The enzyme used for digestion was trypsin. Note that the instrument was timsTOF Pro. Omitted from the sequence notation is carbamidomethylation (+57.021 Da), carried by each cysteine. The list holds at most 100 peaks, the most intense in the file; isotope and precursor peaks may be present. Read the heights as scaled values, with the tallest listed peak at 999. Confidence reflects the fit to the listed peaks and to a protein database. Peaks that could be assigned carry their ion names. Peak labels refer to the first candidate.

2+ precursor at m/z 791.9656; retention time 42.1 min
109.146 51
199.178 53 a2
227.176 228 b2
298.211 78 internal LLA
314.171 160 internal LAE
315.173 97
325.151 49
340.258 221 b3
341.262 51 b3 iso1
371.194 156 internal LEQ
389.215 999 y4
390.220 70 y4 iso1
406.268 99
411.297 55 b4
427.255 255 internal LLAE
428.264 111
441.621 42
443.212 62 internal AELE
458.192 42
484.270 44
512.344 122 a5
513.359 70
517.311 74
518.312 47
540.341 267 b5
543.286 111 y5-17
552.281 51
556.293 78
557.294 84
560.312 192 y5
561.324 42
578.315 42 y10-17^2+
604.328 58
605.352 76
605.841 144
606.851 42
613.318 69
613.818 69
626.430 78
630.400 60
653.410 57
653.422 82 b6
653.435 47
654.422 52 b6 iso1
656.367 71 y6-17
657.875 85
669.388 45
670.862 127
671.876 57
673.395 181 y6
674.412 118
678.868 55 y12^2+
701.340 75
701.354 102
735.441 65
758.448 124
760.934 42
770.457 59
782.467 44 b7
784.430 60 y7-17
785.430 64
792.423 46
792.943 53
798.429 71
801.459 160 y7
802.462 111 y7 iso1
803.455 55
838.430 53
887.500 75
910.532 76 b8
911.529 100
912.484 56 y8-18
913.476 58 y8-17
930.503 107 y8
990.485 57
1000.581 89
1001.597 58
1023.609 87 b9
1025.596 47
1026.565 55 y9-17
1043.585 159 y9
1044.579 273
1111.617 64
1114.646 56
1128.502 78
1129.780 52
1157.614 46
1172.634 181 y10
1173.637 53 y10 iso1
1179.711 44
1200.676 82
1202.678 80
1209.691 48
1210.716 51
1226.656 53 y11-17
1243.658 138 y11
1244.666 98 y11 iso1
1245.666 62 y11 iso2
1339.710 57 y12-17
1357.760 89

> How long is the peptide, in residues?
Residues: 14.

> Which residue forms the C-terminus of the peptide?
The residue is lysine (K).

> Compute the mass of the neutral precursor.
First m/z − 1.00728, then × 2: 1581.917 Da.

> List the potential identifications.
- ILLAELEQLK(carb)GQGK [90%]

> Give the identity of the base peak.
m/z 389.215, ion y4, the last 4 residues (GQGK), charge 1+.